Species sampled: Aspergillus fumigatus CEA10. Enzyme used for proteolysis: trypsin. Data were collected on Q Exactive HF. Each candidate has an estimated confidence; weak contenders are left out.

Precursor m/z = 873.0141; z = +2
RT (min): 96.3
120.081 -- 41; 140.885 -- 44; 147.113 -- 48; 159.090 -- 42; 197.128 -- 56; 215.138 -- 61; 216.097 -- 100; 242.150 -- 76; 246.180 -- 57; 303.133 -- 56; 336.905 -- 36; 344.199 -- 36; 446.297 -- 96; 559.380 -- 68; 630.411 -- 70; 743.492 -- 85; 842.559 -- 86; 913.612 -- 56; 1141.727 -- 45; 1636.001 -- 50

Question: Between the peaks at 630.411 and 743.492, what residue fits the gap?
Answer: The residue matching the gap of 113.081 is leucine or isoleucine (L/I), residue mass 113.084.

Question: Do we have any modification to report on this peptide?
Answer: No, none.

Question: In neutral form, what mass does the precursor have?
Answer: It is 1744.014 Da, since (m/z − 1.00728) × 2 gives that value.

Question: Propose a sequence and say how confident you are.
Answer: GAITNFDLAVLALSIVK
Assignment confidence: near certain

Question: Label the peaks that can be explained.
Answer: 120.081 [Imm-F]; 147.113 [y1]; 197.128 [IT-H2O internal]; 215.138 [IT internal]; 216.097 [TN internal]; 242.150 [b3]; 246.180 [y2]; 446.297 [y4]; 559.380 [y5]; 630.411 [y6]; 743.492 [y7]; 842.559 [y8]; 913.612 [y9]; 1141.727 [y11]

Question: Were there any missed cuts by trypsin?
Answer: Count: 0.

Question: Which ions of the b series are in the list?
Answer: b3.

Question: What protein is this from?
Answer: 40S ribosomal protein S6 (KXV57_006734, A0A229WNM5), residues 99 to 115.

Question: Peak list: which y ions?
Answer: y1, y2, y4, y5, y6, y7, y8, y9 and y11.